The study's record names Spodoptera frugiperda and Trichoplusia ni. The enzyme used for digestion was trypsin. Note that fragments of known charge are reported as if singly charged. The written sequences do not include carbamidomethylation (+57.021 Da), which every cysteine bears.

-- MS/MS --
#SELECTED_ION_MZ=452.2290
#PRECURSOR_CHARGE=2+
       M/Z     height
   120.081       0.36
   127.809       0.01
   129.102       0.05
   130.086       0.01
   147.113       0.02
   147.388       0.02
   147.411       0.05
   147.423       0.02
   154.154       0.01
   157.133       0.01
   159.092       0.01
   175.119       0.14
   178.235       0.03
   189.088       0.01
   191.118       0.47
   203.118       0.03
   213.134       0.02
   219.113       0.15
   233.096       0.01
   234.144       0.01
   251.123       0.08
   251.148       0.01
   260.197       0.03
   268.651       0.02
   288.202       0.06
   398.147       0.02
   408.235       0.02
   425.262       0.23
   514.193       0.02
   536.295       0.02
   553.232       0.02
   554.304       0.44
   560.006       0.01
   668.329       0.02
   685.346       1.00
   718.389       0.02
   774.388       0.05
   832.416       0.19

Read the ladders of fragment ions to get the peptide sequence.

A precursor at m/z 452.2290 with charge 2+ means a neutral mass of 902.443 Da.

The y ladder begins at 19.018 (water plus a proton) and is read from the C-terminus:
y1 175.119: +156.101 = R
y2 288.202: +113.083 = L/I
y3 425.262: +137.060 = H
y4 554.304: +129.042 = E
y5 685.346: +131.042 = M
y6 832.416: +147.070 = F
From the last y ion up to MH+: 71.03 = A

Match = AFMEHLR, mass (calc.) = 902.443 Da. Caveat: nothing in these steps tells L from I.

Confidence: secure
Marked peaks: {"120.081": "Imm-F", "175.119": "y1", "191.118": "a2", "219.113": "b2", "268.651": "y4-18^2", "288.202": "y2", "398.147": "int MEH", "408.235": "y3-17", "425.262": "y3", "536.295": "y4-18", "554.304": "y4", "685.346": "y5", "832.416": "y6"}